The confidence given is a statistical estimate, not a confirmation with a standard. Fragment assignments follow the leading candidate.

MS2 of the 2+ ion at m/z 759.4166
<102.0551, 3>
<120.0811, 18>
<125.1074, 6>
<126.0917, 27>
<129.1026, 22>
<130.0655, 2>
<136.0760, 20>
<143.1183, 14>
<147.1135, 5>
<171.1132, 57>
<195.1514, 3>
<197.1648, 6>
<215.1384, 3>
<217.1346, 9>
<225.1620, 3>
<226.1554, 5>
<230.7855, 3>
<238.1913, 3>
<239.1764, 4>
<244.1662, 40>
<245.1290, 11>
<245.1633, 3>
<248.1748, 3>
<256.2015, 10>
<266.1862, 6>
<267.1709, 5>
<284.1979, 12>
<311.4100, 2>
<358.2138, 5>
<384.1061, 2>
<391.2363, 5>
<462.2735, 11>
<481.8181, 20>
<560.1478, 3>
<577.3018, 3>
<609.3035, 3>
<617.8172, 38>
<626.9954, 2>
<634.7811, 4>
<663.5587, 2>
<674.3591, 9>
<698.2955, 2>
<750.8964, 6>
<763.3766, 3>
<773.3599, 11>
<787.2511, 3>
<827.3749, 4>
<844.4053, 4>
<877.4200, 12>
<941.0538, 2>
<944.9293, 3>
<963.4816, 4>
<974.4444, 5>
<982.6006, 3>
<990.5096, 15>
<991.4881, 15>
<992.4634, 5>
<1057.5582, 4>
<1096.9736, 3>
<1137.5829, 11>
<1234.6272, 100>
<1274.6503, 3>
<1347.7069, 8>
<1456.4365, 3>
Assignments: 147.1135 = y1+, 244.1662 = y2+, 391.2363 = y3+, 462.2735 = y4+, 577.3018 = y5+, 763.3766 = y6+, 877.4200 = y7+, 990.5096 = y8+, 1137.5829 = y9+, 1234.6272 = y10+, 617.8172 = y10++, 1347.7069 = y11+, 674.3591 = y11++, 171.1132 = b1+, 284.1979 = b2+, 1274.6503 = b10+, 129.1026 = y1-H2O+, 226.1554 = y2-H2O+, 609.3035 = y10-NH3++, 266.1862 = b2-H2O+, 267.1709 = b2-NH3+, 143.1183 = a1+, 256.2015 = a2+, 750.8964 = parent-NH3++, 217.1346 = internal-PF-CO, 245.1290 = internal-PF, 358.2138 = internal-LPF, 773.3599 = internal-PFLNWD, 120.0811 = immonium F
Proposed peptide: (ac)-KLPFLNWDAFPK
ID confidence: 99%
Runners-up: none in contention
Modified residues: acetylation on the N-terminus | Protein match: Keratinocyte differentiation-associated protein (KRTDAP, P60985) | Position in protein: 76-87 | Species: Homo sapiens | Residues whose order the peaks leave open: none

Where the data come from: The analysed material came from Homo sapiens. The protein sample was treated with trypsin for digestion. Fragmentation by HCD.